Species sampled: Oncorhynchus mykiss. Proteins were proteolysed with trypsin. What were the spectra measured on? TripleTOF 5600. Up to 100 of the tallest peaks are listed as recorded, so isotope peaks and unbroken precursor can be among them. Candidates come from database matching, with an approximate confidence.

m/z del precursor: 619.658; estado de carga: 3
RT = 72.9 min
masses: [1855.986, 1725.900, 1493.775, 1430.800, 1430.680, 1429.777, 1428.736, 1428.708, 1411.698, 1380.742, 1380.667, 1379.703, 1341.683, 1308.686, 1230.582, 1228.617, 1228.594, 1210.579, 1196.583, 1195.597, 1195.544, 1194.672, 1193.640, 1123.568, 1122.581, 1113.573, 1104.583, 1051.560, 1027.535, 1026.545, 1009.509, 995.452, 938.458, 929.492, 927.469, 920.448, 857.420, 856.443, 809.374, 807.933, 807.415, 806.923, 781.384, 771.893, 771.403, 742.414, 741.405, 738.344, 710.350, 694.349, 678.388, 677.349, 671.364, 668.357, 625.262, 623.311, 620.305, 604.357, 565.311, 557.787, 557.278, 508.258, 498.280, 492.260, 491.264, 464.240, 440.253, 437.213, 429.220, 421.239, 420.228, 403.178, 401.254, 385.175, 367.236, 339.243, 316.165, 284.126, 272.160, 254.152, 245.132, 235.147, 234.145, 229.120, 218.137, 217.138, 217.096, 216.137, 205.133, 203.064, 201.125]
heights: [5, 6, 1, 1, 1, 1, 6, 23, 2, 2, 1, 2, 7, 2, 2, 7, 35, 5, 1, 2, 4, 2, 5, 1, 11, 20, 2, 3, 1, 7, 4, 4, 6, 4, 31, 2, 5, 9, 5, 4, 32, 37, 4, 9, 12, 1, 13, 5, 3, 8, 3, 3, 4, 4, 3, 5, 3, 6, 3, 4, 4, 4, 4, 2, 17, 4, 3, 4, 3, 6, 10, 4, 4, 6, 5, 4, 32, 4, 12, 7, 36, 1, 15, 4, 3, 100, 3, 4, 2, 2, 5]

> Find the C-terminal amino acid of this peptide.
It is lysine (K).

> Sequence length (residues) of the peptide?
Residues: 17.

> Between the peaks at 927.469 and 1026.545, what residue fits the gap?
Difference 99.076, in line with valine (V) (residue mass 99.068).

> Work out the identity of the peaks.
y2 234.145, y3 420.228, y4 491.264, y5 604.357, y6 741.405, y7 856.443, y8 927.469, y8^2+ 464.240, y9 1026.545, y10 1113.573, y10^2+ 557.278, y11 1228.594, y12 1341.683, y13 1428.708, y14^2+ 771.403, y15^2+ 806.923, y16 1725.900, b2 245.132, b3 316.165, y2-H2O 216.137, y9-NH3 1009.509, y11-H2O 1210.579, y13-NH3 1411.698, b5-H2O 498.280, a2 217.138, internal-LS 201.125, internal-ID 229.120, internal-ALS-H2O 254.152, internal-ALS 272.160, internal-ADHL 437.213, y2 13C 235.147, y6 13C 742.414

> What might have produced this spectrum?
1. MIALSIDSVADHLAWSK (99%)

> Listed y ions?
y2, y3, y4, y5, y6, y7, y8, y9, y10, y11, y12, y13, y14, y15 and y16.